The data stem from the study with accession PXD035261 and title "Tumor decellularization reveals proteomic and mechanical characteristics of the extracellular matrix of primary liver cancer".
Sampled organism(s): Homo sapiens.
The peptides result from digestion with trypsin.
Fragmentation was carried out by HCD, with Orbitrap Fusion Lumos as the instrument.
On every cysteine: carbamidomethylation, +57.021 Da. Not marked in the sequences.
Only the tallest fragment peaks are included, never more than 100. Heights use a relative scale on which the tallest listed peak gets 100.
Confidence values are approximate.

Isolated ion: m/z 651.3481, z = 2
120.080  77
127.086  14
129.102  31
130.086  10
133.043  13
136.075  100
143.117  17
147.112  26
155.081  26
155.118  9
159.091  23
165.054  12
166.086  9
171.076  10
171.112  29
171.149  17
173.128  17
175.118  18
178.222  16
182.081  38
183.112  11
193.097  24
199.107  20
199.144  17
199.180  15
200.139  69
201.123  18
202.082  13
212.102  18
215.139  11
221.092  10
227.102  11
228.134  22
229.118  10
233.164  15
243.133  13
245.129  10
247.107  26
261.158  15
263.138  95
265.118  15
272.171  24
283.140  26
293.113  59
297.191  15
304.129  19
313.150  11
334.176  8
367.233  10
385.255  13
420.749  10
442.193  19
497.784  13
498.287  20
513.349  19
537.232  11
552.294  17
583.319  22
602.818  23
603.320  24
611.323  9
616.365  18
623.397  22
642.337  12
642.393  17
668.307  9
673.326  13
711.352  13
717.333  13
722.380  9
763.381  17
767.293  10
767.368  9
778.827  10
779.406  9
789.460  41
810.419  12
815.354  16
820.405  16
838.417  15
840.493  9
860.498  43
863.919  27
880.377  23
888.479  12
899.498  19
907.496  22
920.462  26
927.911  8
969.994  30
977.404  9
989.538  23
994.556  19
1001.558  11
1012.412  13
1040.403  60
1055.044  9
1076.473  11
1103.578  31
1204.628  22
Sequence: PTNEAFEKLPR (prob. 0.99)
Mods: none; Chemical formula: C58H92N16O18; Theoretical neutral mass: 1300.6776 Da; Bonds covered: 10 of 10; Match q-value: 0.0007; Organism: Homo sapiens; Precursor neutral mass: 1300.682 Da; Peptide ends: one end was not made by the enzyme; Order not shown by the fragments: none
Explained peaks: 175.118 y1, 272.171 y2, 385.255 y3, 513.349 y4, 642.393 y5, 789.460 y6, 860.498 y7, 989.538 y8, 1103.578 y9, 552.294 y9(2+), 1204.628 y10, 602.818 y10(2+), 199.107 b2, 313.150 b3, 442.193 b4, 171.112 a2, 642.337 p-H2O(2+), 120.080 immonium F, 603.320 y10(2+) M+1